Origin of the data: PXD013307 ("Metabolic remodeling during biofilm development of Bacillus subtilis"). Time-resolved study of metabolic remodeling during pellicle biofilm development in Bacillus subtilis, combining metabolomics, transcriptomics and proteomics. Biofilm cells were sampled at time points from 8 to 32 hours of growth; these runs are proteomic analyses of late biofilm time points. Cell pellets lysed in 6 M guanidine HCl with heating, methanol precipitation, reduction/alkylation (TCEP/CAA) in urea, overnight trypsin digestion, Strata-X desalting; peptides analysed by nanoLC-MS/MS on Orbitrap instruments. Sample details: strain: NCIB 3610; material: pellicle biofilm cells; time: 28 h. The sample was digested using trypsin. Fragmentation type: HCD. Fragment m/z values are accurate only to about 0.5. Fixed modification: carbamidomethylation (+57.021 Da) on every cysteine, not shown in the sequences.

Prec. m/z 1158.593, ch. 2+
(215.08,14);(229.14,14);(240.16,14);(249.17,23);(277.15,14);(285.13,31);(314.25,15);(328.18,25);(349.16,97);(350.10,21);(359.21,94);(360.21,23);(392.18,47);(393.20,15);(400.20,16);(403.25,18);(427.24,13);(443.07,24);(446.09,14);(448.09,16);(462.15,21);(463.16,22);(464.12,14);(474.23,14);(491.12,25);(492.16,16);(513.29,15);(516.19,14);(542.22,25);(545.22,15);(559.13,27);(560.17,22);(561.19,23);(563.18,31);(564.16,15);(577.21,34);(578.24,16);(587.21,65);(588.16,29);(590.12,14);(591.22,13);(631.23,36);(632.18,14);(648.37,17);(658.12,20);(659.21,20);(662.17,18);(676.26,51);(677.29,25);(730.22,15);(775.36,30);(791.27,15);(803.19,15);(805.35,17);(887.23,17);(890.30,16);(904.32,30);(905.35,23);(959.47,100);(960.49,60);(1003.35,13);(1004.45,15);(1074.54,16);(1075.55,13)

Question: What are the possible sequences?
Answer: GQYIDVVEVPAADGVTDLDALR, 0.99

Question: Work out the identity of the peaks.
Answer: [(959.47, "y9"), (349.16, "b3"), (359.21, "y3"), (587.21, "y5"), (960.49, "y9 M+1"), (676.26, "b6"), (577.21, "b5"), (904.32, "b8"), (775.36, "b7"), (588.16, "y5 M+1"), (559.13, "b5-18"), (677.29, "b6 M+1"), (360.21, "y3 M+1"), (350.10, "b3 M+1"), (462.15, "b4"), (659.21, "b6-17"), (648.37, "a6 or y13-18^2"), (578.24, "b5 M+1"), (1074.54, "y10"), (474.23, "y4"), (1075.55, "y10 M+1"), (1003.35, "b9")]